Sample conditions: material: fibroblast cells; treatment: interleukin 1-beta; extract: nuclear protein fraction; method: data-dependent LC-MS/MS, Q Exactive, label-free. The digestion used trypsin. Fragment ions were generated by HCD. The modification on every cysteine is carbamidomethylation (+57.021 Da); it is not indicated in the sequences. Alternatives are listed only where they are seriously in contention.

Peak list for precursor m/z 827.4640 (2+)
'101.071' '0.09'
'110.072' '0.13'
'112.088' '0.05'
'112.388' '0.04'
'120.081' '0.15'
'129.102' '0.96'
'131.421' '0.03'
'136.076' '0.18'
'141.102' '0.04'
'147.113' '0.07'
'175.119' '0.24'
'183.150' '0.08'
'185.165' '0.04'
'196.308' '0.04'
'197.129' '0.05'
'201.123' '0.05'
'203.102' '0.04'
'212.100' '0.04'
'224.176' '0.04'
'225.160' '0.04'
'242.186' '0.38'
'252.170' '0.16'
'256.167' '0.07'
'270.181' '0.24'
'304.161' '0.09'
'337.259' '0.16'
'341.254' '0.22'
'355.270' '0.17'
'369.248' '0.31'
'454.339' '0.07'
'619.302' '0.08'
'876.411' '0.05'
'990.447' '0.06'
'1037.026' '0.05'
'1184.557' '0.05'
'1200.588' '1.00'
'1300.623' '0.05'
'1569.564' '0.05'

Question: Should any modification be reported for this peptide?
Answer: None.

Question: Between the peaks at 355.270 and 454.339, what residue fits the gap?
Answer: The two peaks differ by 99.069; this matches valine (V), residue mass 99.068.

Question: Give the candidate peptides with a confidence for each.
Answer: LKLVPLNQESVEER
Conf.: confident, 99%
Not ruled out: none

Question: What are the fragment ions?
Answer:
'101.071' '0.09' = imm(Q)
'110.072' '0.13' = ?
'112.088' '0.05' = imm(R-NH3)
'112.388' '0.04' = ?
'120.081' '0.15' = ?
'129.102' '0.96' = ?
'131.421' '0.03' = ?
'136.076' '0.18' = ?
'141.102' '0.04' = ?
'147.113' '0.07' = ?
'175.119' '0.24' = y1+
'183.150' '0.08' = ?
'185.165' '0.04' = ?
'196.308' '0.04' = ?
'197.129' '0.05' = int VP
'201.123' '0.05' = ?
'203.102' '0.04' = ?
'212.100' '0.04' = ?
'224.176' '0.04' = b2-H2O+
'225.160' '0.04' = b2-NH3+
'242.186' '0.38' = b2+
'252.170' '0.16' = ?
'256.167' '0.07' = ?
'270.181' '0.24' = ?
'304.161' '0.09' = y2+
'337.259' '0.16' = b3-H2O+
'341.254' '0.22' = int KLV
'355.270' '0.17' = b3+
'369.248' '0.31' = ?
'454.339' '0.07' = b4+
'619.302' '0.08' = y5+
'876.411' '0.05' = y7+
'990.447' '0.06' = y8+
'1037.026' '0.05' = ?
'1184.557' '0.05' = ?
'1200.588' '1.00' = y10+
'1300.623' '0.05' = ?
'1569.564' '0.05' = ?